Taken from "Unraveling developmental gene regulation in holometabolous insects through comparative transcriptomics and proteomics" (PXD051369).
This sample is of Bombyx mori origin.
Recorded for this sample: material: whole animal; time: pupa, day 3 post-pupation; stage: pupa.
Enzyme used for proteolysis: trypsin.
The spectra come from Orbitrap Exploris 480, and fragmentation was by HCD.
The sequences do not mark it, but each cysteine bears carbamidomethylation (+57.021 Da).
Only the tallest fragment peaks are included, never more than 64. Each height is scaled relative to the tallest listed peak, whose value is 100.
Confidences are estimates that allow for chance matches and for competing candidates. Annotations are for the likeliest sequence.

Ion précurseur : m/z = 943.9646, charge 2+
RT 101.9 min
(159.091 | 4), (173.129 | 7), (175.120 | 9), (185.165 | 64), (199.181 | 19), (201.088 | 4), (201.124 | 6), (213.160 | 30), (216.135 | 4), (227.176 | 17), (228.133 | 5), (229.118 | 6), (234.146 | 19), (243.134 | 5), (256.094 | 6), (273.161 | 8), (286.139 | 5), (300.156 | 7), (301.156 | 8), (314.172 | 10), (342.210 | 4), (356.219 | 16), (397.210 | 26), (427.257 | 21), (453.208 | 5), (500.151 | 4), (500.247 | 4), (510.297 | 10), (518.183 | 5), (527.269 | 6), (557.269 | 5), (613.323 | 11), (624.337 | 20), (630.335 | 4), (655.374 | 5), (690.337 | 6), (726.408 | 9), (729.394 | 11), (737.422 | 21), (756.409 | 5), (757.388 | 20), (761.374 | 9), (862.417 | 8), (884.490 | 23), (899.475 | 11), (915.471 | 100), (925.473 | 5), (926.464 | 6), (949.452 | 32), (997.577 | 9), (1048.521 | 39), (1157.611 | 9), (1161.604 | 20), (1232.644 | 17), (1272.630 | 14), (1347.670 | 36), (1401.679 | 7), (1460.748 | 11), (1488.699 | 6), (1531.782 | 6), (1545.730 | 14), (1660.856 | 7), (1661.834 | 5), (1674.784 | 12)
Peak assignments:
  185.165 a2
  213.160 b2
  397.210 y3
  884.490 y7
  737.422 y6
  624.337 y5
  234.146 y2
  1545.730 y13
  1272.630 y10
  1674.784 y14
  510.297 y4
  997.577 y8
  1157.611 y9
  1401.679 y11
  1488.699 y12
  286.139 internal-VEG
  216.135 y2-H2O
Matches:
- LVEGSEDCLFLNIYSK: secure
Molecular formula: C84H131N19O28S; Theoretical neutral mass: 1885.9132 Da; Share of listed intensity explained: 34%; Backbone bonds with an ion: 13 of 15; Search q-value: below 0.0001; Residues whose order the peaks leave open: L1-V2, S15-K16